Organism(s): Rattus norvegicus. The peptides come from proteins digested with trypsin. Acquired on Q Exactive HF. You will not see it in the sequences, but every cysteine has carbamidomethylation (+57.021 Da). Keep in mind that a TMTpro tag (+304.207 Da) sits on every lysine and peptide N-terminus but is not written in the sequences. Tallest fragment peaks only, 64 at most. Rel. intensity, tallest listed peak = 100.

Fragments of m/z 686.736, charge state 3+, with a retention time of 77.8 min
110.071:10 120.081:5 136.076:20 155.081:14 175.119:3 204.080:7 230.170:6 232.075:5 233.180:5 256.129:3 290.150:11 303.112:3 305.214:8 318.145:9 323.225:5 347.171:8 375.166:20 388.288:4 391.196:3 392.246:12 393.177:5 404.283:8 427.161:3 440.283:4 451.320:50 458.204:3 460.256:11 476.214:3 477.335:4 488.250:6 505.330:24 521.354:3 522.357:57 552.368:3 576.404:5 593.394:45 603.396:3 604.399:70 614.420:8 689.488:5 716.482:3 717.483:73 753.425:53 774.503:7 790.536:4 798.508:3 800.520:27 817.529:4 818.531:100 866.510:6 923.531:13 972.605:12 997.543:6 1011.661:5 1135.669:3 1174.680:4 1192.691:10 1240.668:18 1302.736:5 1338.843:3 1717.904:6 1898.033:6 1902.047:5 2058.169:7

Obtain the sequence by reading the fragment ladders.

The neutral mass calculated from the precursor m/z 686.736 and charge 3+ is 2057.186 Da.

Take water plus a proton (19.018) as the start and read the y series from the C-terminus:
y1 451.320: +432.302 = K(+304.21)
y2 522.357: +71.037 = A
y3 593.394: +71.037 = A
y4 753.425: +160.031 = C(+57.02)
y5 866.510: +113.085 = L/I
y6 923.531: +57.021 = G
y 1240.668: +317.137 = a gap that fits M + W (order open)
The gap from the last y ion to the whole peptide (MH+) is 817.53, which corresponds to an open gap

b ladder (N-terminus first), start = proton (1.007):
b1 392.246: +391.239 = S with the terminal +304.21
b2 505.330: +113.084 = L/I
b3 604.399: +99.069 = V
b4 717.483: +113.084 = L/I
b5 818.531: +101.048 = T
b7 972.605: +154.074 = a gap that fits G + P (order open)
b8 1135.669: +163.064 = Y
b9 1192.691: +57.022 = G

So far the sequence reads SLVLT(154.074 Da)YGLCAAK, with masses in place of the unread parts. Leu and Ile weigh the same, so both are written L.

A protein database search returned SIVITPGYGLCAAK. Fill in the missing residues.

154.074: PG, 154.074 by calculation
The whole peptide comes to 2057.184 Da, against 2057.186 measured.

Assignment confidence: 0.99
Identified fragments: immonium Y = 136.076, int. PG = 155.081, int. CA-CO = 204.080, int. CA = 232.075, int. TPG = 256.129, int. CAA = 303.112, intact tag = 305.214, int. PGY = 318.145, int. PGYG = 375.166, int. GYGL = 391.196, b1 = 392.246, y1 = 451.320, a2 = 477.335, int. PGYGL = 488.250, b2 = 505.330, y2 = 522.357, a3 = 576.404, y3 = 593.394, b3 = 604.399, a4 = 689.488, b4 = 717.483, y4 = 753.425, a5 = 790.536, b5-H2O = 800.520, b5 = 818.531, y5 = 866.510, y6 = 923.531, b7 = 972.605, b8 = 1135.669, b9-H2O = 1174.680, b9 = 1192.691, y9 = 1240.668